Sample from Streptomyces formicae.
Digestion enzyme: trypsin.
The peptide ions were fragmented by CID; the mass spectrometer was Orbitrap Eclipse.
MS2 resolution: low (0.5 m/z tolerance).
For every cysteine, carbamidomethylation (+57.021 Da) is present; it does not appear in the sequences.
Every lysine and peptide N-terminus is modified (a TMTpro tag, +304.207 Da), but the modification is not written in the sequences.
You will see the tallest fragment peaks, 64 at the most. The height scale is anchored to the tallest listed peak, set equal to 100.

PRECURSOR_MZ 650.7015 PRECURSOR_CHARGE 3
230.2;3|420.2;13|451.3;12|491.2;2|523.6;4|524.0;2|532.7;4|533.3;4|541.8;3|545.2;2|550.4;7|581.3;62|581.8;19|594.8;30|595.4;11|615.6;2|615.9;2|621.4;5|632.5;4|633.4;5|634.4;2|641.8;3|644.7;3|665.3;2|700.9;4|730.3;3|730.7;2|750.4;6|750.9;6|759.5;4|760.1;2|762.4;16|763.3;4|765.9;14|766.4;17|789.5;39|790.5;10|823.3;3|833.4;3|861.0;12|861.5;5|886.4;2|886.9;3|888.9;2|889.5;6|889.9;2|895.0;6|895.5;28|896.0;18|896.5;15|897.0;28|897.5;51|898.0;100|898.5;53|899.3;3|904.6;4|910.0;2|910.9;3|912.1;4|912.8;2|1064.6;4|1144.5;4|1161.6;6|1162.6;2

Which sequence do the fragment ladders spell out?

With m/z 650.7015 and charge 3+, the precursor has a neutral mass of 1949.083 Da.

y ions: C-terminus first, starting mass water plus a proton (19.018):
y1 451.3: +432.3 = K(+304.21)
y2 550.4: +99.1 = V
y3 621.4: +71.0 = A
y5 789.5: +168.1 = possibly A + P
y6 904.6: +115.1 = D
What remains between the final y ion and the whole peptide (MH+)? 1045.5 = an unresolved gap

b fragments, read from the N-terminus, starting with one proton (1.007):
b1 420.2: +419.2 = D with the terminal +304.21
b2 491.2: +71.0 = A
b4 633.4: +142.2 = tentatively A + A
b5 762.4: +129.0 = E
b6 833.4: +71.0 = A
b? 1161.6: +328.2 = an unresolved gap

Given the precursor mass, the b ion at 833.4 and the y ion at 904.6 break bonds that are 213.1 apart: possibly G + R, or N + V

Sequence with mass gaps: DA[gap 142.2]EA[gap 213.1]D[gap 168.1]AVK.

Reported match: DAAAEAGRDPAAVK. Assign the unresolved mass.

142.2: AA, 142.074 by calculation
213.1: GR, 213.123 by calculation
168.1: PA, 168.090 by calculation
Calculated mass 1949.083 Da; observed 1949.083 Da.

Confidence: 0.99
Peaks accounted for:
  420.2 b1
  451.3 y1
  491.2 b2
  524.0 b8^2
  550.4 y2
  581.3 b9^2
  594.8 y9^2
  621.4 y3
  633.4 b4
  634.4 b4 M+1
  700.9 b12^2
  750.4 b13^2
  762.4 b5
  763.3 b5 M+1
  766.4 y13^2
  789.5 y5
  790.5 y5 M+1
  833.4 b6
  886.4 y6-18
  904.6 y6
  1144.5 b9-17
  1161.6 b9
  1162.6 b9 M+1